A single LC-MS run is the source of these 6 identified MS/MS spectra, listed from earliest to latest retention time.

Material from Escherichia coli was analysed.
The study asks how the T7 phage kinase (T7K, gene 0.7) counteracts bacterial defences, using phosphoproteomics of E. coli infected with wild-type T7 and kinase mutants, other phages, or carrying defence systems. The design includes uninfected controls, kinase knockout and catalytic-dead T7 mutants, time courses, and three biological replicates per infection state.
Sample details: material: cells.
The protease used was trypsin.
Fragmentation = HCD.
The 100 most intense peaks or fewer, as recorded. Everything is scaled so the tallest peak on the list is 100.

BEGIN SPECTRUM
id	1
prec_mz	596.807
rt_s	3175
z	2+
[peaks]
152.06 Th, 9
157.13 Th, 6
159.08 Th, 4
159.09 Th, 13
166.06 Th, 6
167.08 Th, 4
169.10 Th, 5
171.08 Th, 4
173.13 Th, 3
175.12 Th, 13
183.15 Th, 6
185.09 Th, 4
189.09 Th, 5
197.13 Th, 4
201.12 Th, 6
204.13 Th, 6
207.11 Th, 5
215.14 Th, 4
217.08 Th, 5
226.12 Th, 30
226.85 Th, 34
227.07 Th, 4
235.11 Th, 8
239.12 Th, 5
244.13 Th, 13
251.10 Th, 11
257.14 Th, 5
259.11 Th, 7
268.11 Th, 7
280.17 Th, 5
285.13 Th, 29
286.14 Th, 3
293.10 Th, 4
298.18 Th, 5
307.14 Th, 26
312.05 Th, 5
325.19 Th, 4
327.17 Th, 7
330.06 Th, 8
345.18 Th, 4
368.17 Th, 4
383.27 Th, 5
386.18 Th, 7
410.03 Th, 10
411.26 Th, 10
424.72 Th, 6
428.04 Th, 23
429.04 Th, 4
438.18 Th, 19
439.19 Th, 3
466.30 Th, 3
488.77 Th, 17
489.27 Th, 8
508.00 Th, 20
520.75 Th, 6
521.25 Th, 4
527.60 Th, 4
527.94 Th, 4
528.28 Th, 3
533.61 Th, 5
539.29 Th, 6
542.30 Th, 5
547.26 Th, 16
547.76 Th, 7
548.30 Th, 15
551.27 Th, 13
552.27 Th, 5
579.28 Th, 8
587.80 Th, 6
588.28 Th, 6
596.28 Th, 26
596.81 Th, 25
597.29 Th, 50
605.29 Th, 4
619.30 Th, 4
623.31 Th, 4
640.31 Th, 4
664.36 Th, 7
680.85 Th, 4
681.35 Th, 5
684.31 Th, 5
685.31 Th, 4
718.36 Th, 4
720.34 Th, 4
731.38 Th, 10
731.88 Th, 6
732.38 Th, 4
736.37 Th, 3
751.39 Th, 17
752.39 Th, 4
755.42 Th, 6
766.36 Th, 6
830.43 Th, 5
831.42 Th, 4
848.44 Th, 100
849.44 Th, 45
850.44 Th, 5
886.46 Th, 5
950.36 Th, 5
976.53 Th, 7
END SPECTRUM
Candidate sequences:
* TDKPSLLMC[Carbamidomethyl]K, 0.99
Fragment ions: {"189.09": "a2", "217.08": "b2", "280.17": "int(PSL-H2O)", "298.18": "int(PSL)", "307.14": "y2", "327.17": "b3-H2O", "345.18": "b3", "411.26": "int(PSLL)", "424.72": "y7^2+", "438.18": "y3", "439.19": "y3 isotope", "488.77": "y8^2+", "489.27": "y8^2+ isotope", "551.27": "y4", "552.27": "y4 isotope", "587.80": "prec-H2O^2+", "596.81": "prec^2+", "664.36": "y5", "751.39": "y6", "752.39": "y6 isotope", "755.42": "b7", "830.43": "y7-H2O", "831.42": "y7-NH3", "848.44": "y7", "849.44": "y7 isotope", "850.44": "y7 2nd isotope", "886.46": "b8", "976.53": "y8"}

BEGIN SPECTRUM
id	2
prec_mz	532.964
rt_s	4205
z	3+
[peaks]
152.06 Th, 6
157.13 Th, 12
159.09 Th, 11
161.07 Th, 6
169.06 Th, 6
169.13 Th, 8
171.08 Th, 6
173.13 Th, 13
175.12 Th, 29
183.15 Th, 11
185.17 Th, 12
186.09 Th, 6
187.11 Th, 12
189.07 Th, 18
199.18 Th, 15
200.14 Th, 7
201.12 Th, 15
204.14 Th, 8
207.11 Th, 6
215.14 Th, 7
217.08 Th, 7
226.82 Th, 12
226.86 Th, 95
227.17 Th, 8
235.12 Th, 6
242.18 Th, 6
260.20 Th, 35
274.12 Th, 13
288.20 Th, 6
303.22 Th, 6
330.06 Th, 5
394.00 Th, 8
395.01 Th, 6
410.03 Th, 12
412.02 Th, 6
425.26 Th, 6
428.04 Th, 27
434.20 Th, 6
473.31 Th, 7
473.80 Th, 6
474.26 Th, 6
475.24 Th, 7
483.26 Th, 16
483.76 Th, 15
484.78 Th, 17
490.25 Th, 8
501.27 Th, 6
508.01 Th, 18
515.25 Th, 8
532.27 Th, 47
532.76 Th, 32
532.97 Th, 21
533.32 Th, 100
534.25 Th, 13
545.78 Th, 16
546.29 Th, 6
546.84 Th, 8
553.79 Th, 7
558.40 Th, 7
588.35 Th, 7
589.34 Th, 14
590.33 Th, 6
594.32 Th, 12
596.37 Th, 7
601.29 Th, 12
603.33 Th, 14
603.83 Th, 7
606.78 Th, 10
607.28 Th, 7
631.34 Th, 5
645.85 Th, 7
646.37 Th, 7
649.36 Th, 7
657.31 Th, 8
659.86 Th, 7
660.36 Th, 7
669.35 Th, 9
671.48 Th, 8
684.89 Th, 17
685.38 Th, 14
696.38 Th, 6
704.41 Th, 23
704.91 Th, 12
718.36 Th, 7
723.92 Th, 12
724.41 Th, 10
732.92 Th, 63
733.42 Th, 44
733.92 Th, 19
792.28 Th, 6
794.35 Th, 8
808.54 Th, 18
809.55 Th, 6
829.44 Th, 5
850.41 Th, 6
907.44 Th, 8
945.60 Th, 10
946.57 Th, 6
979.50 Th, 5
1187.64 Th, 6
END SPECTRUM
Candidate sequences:
* MGSEVFHHLAKVLK via the M+1 peak, 0.99
Fragment ions: {"161.07": "a2", "189.07": "b2", "242.18": "y2-H2O", "260.20": "y2", "473.31": "y8^2+", "546.84": "y9^2+", "558.40": "y5", "596.37": "y10^2+", "671.48": "y6", "704.41": "y12^2+", "704.91": "y12^2+ isotope", "723.92": "y13-H2O^2+", "724.41": "y13-H2O^2+ isotope", "732.92": "y13^2+", "733.42": "y13^2+ isotope", "733.92": "y13^2+ 2nd isotope", "808.54": "y7", "809.55": "y7 isotope", "945.60": "y8"}

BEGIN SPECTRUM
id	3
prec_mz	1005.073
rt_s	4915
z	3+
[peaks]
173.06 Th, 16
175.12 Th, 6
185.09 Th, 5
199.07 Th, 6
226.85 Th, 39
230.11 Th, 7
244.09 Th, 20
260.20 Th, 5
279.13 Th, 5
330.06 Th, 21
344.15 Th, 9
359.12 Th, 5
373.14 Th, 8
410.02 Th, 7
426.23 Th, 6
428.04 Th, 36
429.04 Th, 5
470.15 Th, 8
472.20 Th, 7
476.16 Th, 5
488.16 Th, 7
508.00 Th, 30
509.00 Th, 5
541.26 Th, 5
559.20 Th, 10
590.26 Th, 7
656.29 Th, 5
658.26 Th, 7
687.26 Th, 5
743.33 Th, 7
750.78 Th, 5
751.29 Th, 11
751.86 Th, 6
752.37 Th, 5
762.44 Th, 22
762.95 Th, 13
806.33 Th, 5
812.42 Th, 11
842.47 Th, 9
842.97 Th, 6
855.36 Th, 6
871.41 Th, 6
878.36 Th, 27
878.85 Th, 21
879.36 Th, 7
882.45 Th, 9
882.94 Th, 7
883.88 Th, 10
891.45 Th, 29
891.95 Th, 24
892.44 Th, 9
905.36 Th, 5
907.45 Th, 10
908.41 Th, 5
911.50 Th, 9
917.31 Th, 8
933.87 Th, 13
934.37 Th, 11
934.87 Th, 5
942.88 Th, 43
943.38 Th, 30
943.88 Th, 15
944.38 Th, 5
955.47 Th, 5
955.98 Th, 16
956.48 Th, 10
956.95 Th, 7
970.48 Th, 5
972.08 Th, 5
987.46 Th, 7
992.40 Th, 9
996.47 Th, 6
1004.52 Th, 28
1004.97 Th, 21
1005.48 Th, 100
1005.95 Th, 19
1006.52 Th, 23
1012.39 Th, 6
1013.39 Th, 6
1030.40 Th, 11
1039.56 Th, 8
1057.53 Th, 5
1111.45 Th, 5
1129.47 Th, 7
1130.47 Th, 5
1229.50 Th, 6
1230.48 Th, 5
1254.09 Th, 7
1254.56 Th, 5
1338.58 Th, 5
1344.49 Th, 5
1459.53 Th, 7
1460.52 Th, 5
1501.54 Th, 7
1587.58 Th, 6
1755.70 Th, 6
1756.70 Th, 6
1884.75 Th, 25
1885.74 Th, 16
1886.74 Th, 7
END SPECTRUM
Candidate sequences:
* DGAEDAQDDLVPSIQDDGC[Carbamidomethyl]ESGAC[Glutathione]KI, 0.85
Fragment ions: {"173.06": "b2", "244.09": "b3", "260.20": "y2", "344.15": "int(DDL)", "359.12": "int(QDD)", "373.14": "b4", "426.23": "int(PSIQ)", "470.15": "b5-H2O", "472.20": "int(QDDL)", "488.16": "b5", "541.26": "int(PSIQD)", "559.20": "b6", "656.29": "int(PSIQDD)", "687.26": "b7", "917.31": "b9", "933.87": "y15-H2O^2+", "934.37": "y15-H2O^2+ isotope", "934.87": "y15-H2O^2+ 2nd isotope", "942.88": "y15^2+", "943.38": "y15^2+ isotope", "943.88": "y15^2+ 2nd isotope", "944.38": "y15^2+ 3rd isotope", "992.40": "y16^2+", "1030.40": "b10", "1111.45": "b11-H2O", "1129.47": "b11", "1130.47": "b11 isotope", "1344.49": "y10", "1459.53": "y11", "1460.52": "y11 isotope", "1587.58": "y12", "1884.75": "y15", "1885.74": "y15 isotope", "1886.74": "y15 2nd isotope"}

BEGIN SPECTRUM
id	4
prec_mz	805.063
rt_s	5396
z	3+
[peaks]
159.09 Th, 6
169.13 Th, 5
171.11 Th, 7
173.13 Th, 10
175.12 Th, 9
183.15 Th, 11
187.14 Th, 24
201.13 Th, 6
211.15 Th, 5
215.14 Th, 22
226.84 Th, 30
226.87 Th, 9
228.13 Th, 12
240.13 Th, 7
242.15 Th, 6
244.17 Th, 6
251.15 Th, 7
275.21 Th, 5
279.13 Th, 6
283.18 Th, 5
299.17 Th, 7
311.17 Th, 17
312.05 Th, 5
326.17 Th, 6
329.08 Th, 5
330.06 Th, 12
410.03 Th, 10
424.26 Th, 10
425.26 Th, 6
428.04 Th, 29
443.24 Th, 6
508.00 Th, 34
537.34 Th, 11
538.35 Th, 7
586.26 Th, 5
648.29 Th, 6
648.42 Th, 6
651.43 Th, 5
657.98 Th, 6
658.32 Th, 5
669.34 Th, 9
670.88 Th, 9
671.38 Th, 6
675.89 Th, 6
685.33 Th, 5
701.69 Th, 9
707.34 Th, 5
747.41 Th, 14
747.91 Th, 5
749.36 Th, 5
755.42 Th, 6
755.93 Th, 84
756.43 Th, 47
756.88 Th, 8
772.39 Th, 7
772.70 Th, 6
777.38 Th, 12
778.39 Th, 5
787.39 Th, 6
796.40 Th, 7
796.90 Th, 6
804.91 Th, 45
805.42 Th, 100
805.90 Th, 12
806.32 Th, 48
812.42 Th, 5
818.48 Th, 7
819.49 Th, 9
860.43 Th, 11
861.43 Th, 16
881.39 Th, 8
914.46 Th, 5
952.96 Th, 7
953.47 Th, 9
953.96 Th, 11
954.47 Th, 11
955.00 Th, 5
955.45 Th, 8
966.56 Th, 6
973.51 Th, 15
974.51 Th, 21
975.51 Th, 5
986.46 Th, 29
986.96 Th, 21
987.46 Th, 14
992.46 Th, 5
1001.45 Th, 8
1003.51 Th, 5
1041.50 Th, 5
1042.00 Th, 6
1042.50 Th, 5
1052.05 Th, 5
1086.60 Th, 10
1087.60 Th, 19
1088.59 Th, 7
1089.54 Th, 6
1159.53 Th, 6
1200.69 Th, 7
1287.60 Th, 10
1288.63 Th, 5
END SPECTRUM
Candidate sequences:
* TIVQPLDMEVGAGTSHPMTC[Carbamidomethyl]LR, 0.90
Fragment ions: {"175.12": "y1", "187.14": "a2", "215.14": "b2", "424.26": "b4-H2O", "425.26": "b4-H2O isotope", "749.36": "y14-H2O^2+", "777.38": "y6", "881.39": "y16^2+", "986.46": "y18^2+", "986.96": "y18^2+ isotope", "987.46": "y18^2+ 2nd isotope", "1001.45": "y8", "1041.50": "y19-H2O^2+", "1042.00": "y19-H2O^2+ isotope", "1042.50": "y19-H2O^2+ 2nd isotope", "1159.53": "y10", "1287.60": "y12"}

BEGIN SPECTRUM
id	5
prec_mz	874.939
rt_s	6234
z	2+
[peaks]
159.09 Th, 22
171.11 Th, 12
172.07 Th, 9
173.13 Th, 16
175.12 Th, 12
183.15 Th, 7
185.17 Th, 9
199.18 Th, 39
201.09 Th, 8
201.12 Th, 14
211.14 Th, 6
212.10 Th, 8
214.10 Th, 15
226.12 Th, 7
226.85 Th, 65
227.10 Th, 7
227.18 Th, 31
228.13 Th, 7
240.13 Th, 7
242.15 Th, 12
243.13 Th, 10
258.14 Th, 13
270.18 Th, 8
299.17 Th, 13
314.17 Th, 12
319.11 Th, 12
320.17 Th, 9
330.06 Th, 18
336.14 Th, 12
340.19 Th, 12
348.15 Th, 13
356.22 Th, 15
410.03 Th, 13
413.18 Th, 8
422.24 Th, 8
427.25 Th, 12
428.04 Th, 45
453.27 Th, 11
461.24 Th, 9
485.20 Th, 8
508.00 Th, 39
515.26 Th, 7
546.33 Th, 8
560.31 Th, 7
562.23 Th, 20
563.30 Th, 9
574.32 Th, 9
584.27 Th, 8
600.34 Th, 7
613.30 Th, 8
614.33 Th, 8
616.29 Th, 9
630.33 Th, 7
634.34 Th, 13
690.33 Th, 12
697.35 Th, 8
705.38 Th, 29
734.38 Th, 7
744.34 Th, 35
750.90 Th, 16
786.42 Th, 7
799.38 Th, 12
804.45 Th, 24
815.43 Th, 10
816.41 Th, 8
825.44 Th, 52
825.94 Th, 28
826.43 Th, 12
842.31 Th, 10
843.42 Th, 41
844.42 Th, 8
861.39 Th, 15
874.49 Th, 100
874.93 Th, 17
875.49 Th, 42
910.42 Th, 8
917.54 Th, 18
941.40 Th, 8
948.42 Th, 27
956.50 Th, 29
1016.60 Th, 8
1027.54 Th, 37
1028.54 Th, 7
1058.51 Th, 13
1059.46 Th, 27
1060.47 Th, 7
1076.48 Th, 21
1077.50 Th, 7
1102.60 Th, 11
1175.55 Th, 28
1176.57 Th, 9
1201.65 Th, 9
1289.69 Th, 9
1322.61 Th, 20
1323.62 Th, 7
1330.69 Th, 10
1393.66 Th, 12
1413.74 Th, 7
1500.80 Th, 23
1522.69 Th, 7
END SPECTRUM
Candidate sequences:
* LLEAFVQSGNKPEWM, 0.99
Fragment ions: {"159.09": "imm W", "199.18": "a2", "227.18": "b2", "314.17": "int(LEA)", "336.14": "y2", "348.15": "int(EAF)", "356.22": "b3", "413.18": "int(PEW)", "427.25": "b4", "461.24": "int(LEAF)", "546.33": "a5", "562.23": "y4", "574.32": "b5", "634.34": "b12-NH3^2+", "690.33": "y5", "861.39": "y7", "874.93": "prec^2+", "948.42": "y8", "1059.46": "y9-NH3", "1060.47": "y9-NH3 isotope", "1076.48": "y9", "1175.55": "y10", "1322.61": "y11", "1323.62": "y11 isotope", "1393.66": "y12", "1413.74": "b13", "1522.69": "y13"}

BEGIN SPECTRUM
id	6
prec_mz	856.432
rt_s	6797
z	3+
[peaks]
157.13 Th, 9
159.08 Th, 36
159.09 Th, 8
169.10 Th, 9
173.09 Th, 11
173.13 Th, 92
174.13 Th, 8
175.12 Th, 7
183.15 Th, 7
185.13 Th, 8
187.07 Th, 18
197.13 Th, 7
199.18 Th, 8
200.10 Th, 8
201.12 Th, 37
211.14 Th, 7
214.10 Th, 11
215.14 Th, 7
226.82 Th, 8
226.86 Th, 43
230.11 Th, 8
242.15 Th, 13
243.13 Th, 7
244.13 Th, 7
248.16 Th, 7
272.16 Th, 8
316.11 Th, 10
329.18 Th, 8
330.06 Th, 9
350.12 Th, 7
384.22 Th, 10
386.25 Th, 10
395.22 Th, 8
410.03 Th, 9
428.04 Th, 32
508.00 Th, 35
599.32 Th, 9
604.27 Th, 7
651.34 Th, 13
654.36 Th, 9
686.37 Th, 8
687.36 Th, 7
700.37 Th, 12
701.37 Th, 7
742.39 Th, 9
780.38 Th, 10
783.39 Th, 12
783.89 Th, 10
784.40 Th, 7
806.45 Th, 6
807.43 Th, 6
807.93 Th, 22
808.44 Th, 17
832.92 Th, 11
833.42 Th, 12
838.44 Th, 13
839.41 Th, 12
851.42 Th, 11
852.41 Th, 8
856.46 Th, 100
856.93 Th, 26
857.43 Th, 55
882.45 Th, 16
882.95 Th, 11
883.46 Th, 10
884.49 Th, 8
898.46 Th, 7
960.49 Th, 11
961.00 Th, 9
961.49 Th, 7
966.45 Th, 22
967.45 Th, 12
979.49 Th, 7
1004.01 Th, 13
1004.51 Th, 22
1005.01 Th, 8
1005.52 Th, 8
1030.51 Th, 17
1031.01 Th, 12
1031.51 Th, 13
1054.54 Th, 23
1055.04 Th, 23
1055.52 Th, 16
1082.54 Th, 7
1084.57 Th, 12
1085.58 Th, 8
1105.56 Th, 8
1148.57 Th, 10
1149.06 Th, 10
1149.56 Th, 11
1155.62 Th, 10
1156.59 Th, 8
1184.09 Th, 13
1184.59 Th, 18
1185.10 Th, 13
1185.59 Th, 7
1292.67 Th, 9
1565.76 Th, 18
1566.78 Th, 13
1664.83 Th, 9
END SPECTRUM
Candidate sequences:
* SIAGMTSGVVVGTDHAAEAITGFFTK, 0.99
Fragment ions: {"173.13": "a2", "174.13": "a2 isotope", "201.12": "b2", "242.15": "int(IAG)", "244.13": "int(SGV)", "248.16": "y2", "272.16": "b3", "329.18": "b4", "395.22": "y3", "599.32": "y5", "700.37": "y6", "783.39": "y15^2+", "783.89": "y15^2+ isotope", "784.40": "y15^2+ 2nd isotope", "832.92": "y16^2+", "833.42": "y16^2+ isotope", "882.45": "y17^2+", "882.95": "y17^2+ isotope", "883.46": "y17^2+ 2nd isotope", "884.49": "y8", "960.49": "y19^2+", "961.00": "y19^2+ isotope", "1004.01": "y20^2+", "1004.51": "b22-H2O^2+", "1005.01": "b22-H2O^2+ isotope", "1005.52": "b22-H2O^2+ 2nd isotope", "1054.54": "y21^2+", "1084.57": "y10", "1085.58": "y10 isotope", "1148.57": "y23^2+", "1155.62": "y11", "1184.09": "y24^2+", "1184.59": "y24^2+ isotope", "1185.10": "y24^2+ 2nd isotope", "1292.67": "y12", "1565.76": "y15", "1566.78": "y15 isotope", "1664.83": "y16"}